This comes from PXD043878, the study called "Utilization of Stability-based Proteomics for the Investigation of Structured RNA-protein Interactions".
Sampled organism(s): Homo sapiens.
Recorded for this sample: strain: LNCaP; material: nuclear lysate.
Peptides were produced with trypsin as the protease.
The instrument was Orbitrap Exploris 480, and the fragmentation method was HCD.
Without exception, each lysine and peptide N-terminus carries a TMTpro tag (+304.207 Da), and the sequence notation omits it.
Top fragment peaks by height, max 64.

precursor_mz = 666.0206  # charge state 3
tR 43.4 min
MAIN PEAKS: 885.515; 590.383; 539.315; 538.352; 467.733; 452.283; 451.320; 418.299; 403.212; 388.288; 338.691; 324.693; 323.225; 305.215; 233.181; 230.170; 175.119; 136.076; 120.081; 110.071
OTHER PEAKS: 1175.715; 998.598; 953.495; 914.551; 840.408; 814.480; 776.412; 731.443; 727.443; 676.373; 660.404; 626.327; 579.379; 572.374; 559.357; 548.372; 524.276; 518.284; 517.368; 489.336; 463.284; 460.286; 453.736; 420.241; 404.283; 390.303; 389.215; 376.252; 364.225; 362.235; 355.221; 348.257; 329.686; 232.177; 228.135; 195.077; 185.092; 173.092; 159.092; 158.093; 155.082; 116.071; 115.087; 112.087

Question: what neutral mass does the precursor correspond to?
1995.040 Da, the result of (m/z minus 1.00728) times 3.

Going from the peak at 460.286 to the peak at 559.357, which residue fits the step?
Spacing 99.071 -> valine (V), residue mass 99.068.

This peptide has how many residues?
Its length is 15 residues.

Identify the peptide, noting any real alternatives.
FSHEEIAM[+15.9949]ATVTALR
Reliability: 0.99

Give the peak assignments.
Imm-H 110.071, Imm-R-17 112.087, Imm-F 120.081, int AT-18 155.082, y1-17 158.093, int AT 173.092, y1 175.119, intact tag 305.215, b3-18(2+) 329.686, b3(2+) 338.691, b4(2+) 403.212, b1 452.283, y4 460.286, b5(2+) 467.733, b6(2+) 524.276, b2 539.315, y5 559.357, y6 660.404, b3 676.373, y7 731.443, y8-64 814.480, y9-64 885.515, y10-64 998.598

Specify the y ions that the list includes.
y1, y4, y5, y6 and y7.

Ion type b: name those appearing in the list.
b1, b2, b3, b4, b5 and b6.